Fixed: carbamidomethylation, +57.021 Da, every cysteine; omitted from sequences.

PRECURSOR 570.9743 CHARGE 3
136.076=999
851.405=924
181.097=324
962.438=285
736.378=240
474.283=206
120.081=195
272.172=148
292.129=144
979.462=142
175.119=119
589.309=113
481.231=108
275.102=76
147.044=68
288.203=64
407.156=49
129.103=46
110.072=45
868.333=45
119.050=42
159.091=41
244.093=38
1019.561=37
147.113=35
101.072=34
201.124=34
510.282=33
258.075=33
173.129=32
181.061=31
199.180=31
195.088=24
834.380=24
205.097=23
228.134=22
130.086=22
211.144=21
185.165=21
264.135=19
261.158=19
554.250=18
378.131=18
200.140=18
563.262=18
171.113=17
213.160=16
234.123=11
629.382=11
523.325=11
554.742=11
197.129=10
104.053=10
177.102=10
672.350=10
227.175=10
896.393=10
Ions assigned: no ion series assigned
Peptide: no reliable match
Measured neutral mass: 1709.901 Da

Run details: The sample: organism: Gallus gallus; fraction: high-pH fraction 7. The peptides result from digestion with trypsin. Fragmentation by HCD; spectra measured on Q Exactive.